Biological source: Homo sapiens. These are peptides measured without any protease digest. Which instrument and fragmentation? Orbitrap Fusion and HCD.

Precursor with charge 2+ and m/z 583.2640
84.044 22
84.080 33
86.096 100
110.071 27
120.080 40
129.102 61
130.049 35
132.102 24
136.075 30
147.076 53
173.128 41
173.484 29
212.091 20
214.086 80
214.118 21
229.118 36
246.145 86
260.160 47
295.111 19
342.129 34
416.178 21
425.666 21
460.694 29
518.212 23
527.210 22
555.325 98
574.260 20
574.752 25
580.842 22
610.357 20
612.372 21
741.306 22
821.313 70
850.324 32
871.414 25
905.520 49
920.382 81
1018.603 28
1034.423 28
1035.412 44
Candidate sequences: {"FM(ox)PEDGQVNI": "fairly high"}
Formula: C50H76N12O18S
Theoretical neutral mass: 1164.5121 Da
Bonds covered: 4 of 9
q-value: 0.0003
Protein match: Leucine-zipper-like transcriptional regulator 1 (LZTR1, Q8N653)
Location: 699-708
Protein's organism: Homo sapiens
Peak labels:
| m/z | ion |
|---|---|
| 132.10 | y1 |
| 246.15 | y2 |
| 871.41 | y8 |
| 295.11 | b2 |
| 821.31 | b7 |
| 920.38 | b8 |
| 1034.42 | b9 |
| 229.12 | y2-NH3 |
| 574.26 | precursor-H2O²⁺ |
| 574.75 | precursor-NH3²⁺ |
| 342.13 | int. PED |
| 527.21 | int. PEDGQ |
| 84.04 | imm E-H2O |
| 86.10 | imm L/I |
| 120.08 | imm F |